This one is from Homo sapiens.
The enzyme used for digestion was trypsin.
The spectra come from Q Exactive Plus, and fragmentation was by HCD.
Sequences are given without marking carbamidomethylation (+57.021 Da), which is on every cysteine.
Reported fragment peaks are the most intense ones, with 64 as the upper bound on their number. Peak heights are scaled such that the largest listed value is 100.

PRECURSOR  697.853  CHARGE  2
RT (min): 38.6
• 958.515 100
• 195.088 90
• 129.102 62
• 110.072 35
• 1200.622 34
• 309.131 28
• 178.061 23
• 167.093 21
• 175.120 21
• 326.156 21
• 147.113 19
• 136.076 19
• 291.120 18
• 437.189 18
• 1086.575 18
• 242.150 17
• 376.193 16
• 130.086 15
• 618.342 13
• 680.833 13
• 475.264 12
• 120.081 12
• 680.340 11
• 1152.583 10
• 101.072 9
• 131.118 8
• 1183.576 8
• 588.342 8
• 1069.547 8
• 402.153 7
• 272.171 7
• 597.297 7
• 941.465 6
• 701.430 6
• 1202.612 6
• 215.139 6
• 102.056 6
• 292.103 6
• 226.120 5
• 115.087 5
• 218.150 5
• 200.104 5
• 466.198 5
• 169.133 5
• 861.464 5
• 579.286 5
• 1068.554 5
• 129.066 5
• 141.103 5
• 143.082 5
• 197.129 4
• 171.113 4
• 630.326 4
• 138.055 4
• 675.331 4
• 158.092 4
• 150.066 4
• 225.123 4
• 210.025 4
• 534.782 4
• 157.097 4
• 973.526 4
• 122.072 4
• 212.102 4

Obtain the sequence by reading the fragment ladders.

Precursor record: m/z 697.853 | charge 2+ | neutral mass 1393.691 Da.

y series | from C-terminus | start H2O + H+ (19.018):
y1 175.120: +156.102 = R
y 376.193: +201.073 = perhaps N + S (order unknown)
y 475.264: +99.071 = V
y 588.342: +113.078 = L/I
y 701.430: +113.088 = L/I
y 861.464: +160.034 = C(+57.02)
y 958.515: +97.051 = P
y 1086.575: +128.060 = Q
y 1200.622: +114.047 = N
From the final y ion to the whole peptide (MH+): 194.08 = perhaps G + H (order unknown)

b ladder, starting at 1.007 for a proton, read from the N-terminus:
b2 195.088: +194.081 = perhaps G + H (order unknown)
b3 309.131: +114.043 = N
b4 437.189: +128.058 = Q

That gives <194.081>NQPCLLV<201.073>R; these steps do not settle the rest. L is written for L/I.

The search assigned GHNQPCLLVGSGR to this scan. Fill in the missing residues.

Gap 194.081 -> GH (194.080)
Gap 201.073 -> GSG (201.075)
Total: 1393.688 Da calculated, 1393.691 Da from the precursor.

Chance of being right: 0.99
Interpreted peaks: y1 at 175.120 | y4 at 376.193 | y5 at 475.264 | y6 at 588.342 | y7 at 701.430 | y8 at 861.464 | y9 at 958.515 | y10 at 1086.575 | y11 at 1200.622 | b2 at 195.088 | b3 at 309.131 | b4 at 437.189 | y1-NH3 at 158.092 | y10-H2O at 1068.554 | y10-NH3 at 1069.547 | y10-H2O++ at 534.782 | y11-NH3 at 1183.576 | b3-H2O at 291.120 | b3-NH3 at 292.103 | a2 at 167.093 | internal-VG-CO at 129.102 | internal-VG at 157.097 | internal-QP at 226.120 | imm(Q) at 101.072 | imm(H) at 110.072